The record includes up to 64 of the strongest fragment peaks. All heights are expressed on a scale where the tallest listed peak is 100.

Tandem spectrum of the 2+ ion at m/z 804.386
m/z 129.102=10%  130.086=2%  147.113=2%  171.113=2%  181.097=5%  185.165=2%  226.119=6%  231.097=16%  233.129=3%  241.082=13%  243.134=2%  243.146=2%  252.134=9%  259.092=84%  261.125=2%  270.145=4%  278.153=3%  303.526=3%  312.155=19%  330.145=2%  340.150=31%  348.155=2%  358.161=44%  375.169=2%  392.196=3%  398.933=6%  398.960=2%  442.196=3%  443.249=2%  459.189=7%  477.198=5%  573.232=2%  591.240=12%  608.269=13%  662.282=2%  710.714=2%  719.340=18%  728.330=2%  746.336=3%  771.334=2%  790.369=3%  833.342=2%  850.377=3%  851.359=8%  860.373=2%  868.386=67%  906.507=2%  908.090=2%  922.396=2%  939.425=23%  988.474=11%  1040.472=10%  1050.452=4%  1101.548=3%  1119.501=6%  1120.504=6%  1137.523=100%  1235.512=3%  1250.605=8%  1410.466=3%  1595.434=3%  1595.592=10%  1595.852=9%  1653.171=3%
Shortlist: {"EEVLPTAPYSENKM": "99%"}
Modified residues: none
Share of listed intensity explained: 76%
Bonds covered: 10 of 13
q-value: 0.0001
From protein: 40S ribosomal protein S3 (C4Q4Q6)
Position in protein: 217-230
Organism: Schistosoma mansoni
Labelled peaks:
231.097	a2+
241.082	b2-H2O+
243.146	int NK
252.134	int PTA-H2O
259.092	b2+
261.125	y2-NH3+
270.145	int PTA
278.153	y2+
330.145	int PYS-H2O
340.150	b3-H2O+
348.155	int PYS
358.161	b3+
375.169	y3-NH3+
392.196	y3+
477.198	int PYSE
591.240	y5-NH3+
608.269	y5+
719.340	int PYSENK
771.334	y6+
850.377	y7-H2O+
851.359	y7-NH3+
868.386	y7+
922.396	y8-NH3+
939.425	y8+
1040.472	y9+
1120.504	y10-NH3+
1137.523	y10+
1250.605	y11+

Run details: The sample originates from Schistosoma mansoni. Experimental condition: material: esophageal fragment; time: adult, 45 days after mouse infection. The digesting enzyme was trypsin.